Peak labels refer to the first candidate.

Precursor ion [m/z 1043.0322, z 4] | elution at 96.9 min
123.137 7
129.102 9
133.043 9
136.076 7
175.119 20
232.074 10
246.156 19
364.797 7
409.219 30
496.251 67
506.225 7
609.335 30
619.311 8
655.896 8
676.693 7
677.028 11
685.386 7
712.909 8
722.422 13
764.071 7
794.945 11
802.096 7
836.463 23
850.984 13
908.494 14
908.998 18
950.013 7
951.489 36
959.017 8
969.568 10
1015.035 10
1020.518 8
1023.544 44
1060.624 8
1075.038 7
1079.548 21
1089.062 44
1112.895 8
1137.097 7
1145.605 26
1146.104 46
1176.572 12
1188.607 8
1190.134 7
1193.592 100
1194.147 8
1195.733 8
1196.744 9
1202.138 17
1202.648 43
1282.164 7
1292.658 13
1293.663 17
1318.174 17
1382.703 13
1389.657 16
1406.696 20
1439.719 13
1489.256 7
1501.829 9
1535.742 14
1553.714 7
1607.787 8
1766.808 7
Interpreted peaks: 175.119 is y1 +R, 246.156 is y2 +A, 409.219 is y3 +Y, 496.251 is y4 +S, 609.335 is y5 +L, 722.422 is y6 +L, 836.463 is y7 +N, 951.489 is y8 +D, 1079.548 is y9 +Q, 1193.592 is y10 +N, 1292.658 is y11 +V, 1406.696 is y12 +N, 1535.742 is y13 +E, 1766.808 is y15 +C(+57.02)A, 685.386 is b6, 969.568 is b9 +KGV, 1195.733 is b11 +II, 712.909 is b13++ +ND, 850.984 is b15++ +YI, 908.494 is b16++ +D, 959.017 is b17++ +T, 1023.544 is b18++ +E, 1089.062 is b19++ +M, 1145.605 is b20++ +L, 764.071 is b20+++, 1202.138 is b21++ +L, 1282.164 is b22++ +C(+57.02), 1176.572 is y10-NH3, 950.013 is b17-H2O++, 1015.035 is b18-NH3++, 1137.097 is b20-NH3++, 232.074 is int(C(+57.02)A), 506.225 is int(INDY), 133.043 is imm. C(cam), 136.076 is imm. Y, 908.998 is b16++ iso1, 1146.104 is b20++ iso1, 1196.744 is b11 iso1, 1202.648 is b21++ iso1, 1293.663 is y11 iso1
Best match: KQSLLDKGVIINDYIDTEMLLC(+57.02)AENVNQDNLLSYAR (99%)
Formula: C180H294N48O61S2
Theoretical neutral mass: 4168.0820 Da
Error: +4.2 ppm
Intensity explained: 79%
Cleavages seen: 25 of 35
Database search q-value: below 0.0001
Species: Homo sapiens
Observed mass: 4168.100 Da
Order not fixed by the main ion series: K1-D6, K7-V9, N12-D13, Y14-I15

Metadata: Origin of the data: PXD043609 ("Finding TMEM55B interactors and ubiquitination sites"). Derived from Homo sapiens. The study asks how the lysosomal protein TMEM55B coordinates cellular responses to oxidative stress. GFP-tagged TMEM55B (wild type or the PPXY-motif mutant P66A) was immunoprecipitated from U2OS cells treated with or without sodium arsenite, and the interactors and ubiquitination sites of TMEM55B were identified by mass spectrometry. Sample conditions: strain: U2OS; material: cells; genotype: overexpression of TMEM55B-GFP; extract: GFP immunoprecipitation, gel bands. The peptides come from proteins digested with trypsin. For these measurements the instrument was Orbitrap Fusion Lumos and fragmentation was done by HCD.